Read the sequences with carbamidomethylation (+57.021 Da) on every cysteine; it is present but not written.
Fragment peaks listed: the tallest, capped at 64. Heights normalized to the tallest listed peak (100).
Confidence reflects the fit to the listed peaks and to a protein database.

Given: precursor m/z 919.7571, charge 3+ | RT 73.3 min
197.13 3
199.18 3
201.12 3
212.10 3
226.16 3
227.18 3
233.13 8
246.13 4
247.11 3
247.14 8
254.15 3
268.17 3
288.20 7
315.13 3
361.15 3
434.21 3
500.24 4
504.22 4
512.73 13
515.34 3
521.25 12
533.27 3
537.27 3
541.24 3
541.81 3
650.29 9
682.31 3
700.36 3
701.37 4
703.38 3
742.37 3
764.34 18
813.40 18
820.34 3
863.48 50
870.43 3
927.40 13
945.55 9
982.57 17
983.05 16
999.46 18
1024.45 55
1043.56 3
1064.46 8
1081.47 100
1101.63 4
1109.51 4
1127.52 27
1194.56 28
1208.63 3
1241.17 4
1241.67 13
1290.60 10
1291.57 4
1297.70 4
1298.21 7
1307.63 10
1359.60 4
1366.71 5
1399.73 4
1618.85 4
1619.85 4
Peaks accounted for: 521.25 [y4] | 650.29 [y5 +E] | 764.34 [y6 +N] | 927.40 [y7 +Y] | 1024.45 [y8 +P] | 512.73 [y8^2] | 1081.47 [y9 +G] | 541.24 [y9^2] | 1194.56 [y10 +I] | 1307.63 [y11 +L] | 268.17 [b3 +APV] | 813.40 [b8] | 870.43 [b9 +G] | 999.46 [b10 +E] | 1127.52 [b11 +Q] | 1290.60 [b12 +Y] | 504.22 [y4-NH3] | 1064.46 [y9-NH3] | 682.31 [b7-H2O] | 1109.51 [b11-H2O] | 197.13 [internal-PV] | 199.18 [internal-LI-CO] | 227.18 [internal-LI] | 315.13 [internal-GEQ] | 500.24 [internal-PVSTD]
Proposed peptide: APVSTDELGEQYCLIGPYNESCVR (confidence 99%)
Modifications: only the fixed ones
Elemental formula: C117H181N31O42S2
Calculated monoisotopic mass: 2756.2422 Da
Mass error: +2.6 ppm
Cleavages seen: 14 of 23
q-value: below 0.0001
Source protein: Glycogen [starch] synthase (DPMN_010027, A0A9D4N0R5)
Position in protein: 11-34
Taxon: Dreissena polymorpha
Precursor neutral mass: 2756.249 Da
Stretches of unproven order: A1-V3, S4-L8, S21-R24

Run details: The sample under study is from Dreissena polymorpha. The peptides come from proteins digested with trypsin. MS used: Q Exactive.